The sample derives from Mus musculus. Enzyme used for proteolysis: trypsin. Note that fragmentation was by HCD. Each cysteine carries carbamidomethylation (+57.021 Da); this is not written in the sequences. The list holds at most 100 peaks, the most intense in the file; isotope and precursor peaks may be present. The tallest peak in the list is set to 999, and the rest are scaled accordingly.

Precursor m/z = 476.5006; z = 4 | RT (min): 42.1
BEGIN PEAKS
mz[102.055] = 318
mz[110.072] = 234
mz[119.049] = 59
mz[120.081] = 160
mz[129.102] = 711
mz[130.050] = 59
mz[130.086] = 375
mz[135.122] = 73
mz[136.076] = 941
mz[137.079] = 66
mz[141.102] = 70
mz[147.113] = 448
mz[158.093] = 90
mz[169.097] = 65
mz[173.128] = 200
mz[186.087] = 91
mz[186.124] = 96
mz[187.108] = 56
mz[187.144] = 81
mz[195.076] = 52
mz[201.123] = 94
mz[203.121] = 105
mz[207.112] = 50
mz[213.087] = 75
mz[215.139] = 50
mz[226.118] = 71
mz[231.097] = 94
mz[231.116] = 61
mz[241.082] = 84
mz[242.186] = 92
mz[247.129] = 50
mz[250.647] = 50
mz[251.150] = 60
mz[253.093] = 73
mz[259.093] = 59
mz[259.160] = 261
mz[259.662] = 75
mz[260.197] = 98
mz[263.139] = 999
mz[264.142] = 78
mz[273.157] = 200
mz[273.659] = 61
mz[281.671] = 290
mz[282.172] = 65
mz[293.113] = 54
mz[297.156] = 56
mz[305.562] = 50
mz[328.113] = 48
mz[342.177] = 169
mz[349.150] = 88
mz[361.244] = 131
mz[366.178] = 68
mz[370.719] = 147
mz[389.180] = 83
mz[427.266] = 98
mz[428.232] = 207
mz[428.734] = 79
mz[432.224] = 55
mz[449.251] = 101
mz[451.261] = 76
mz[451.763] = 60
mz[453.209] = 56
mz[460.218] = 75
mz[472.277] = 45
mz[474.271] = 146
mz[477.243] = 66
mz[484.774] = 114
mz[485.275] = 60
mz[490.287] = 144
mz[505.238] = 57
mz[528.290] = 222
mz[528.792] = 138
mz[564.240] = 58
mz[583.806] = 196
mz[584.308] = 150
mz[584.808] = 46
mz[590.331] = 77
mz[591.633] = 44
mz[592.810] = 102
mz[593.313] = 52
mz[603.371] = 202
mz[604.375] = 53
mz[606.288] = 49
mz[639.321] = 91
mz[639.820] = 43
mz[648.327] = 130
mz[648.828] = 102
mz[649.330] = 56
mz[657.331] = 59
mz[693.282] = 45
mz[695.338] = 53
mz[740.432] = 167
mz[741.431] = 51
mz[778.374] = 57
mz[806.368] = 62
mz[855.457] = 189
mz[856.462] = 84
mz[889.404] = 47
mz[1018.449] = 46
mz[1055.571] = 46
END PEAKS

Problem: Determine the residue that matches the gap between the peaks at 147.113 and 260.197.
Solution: Measured gap 113.084 versus residue mass 113.084: a match to leucine or isoleucine (L/I).

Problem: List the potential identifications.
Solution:
* IKNAYEESLDHLETLK 99%

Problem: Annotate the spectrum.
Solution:
* 147.113 = y1
* 260.197 = y2
* 361.244 = y3
* 490.287 = y4
* 603.371 = y5
* 740.432 = y6
* 370.719 = y6++
* 855.457 = y7
* 428.232 = y7++
* 484.774 = y8++
* 1055.571 = y9
* 528.290 = y9++
* 592.810 = y10++
* 657.331 = y11++
* 242.186 = b2
* 427.266 = b4
* 590.331 = b5
* 129.102 = y1-H2O
* 130.086 = y1-NH3
* 472.277 = y4-H2O
* 583.806 = y10-H2O++
* 648.327 = y11-H2O++
* 349.150 = internal NAY
* 366.178 = internal LDH
* 453.209 = internal SLDH
* 477.243 = internal KNAY
* 102.055 = immonium E
* 110.072 = immonium H
* 136.076 = immonium Y
* 137.079 = immonium Y M+1
* 428.734 = y7++ M+1
* 485.275 = y8++ M+1
* 528.792 = y9++ M+1
* 584.308 = y10-H2O++ M+1
* 584.808 = y10-H2O++ M+2
* 593.313 = y10++ M+1
* 604.375 = y5 M+1
* 648.828 = y11-H2O++ M+1
* 649.330 = y11-H2O++ M+2
* 741.431 = y6 M+1
* 856.462 = y7 M+1

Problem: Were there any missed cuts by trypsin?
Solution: 1; cleavage was missed after K2.

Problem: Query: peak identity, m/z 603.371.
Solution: Peak at m/z 603.371, assigned y5: the last 5 residues (LETLK), charge 1+.

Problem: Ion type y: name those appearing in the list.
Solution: y1, y2, y3, y4, y5, y6, y7, y8, y9, y10 and y11.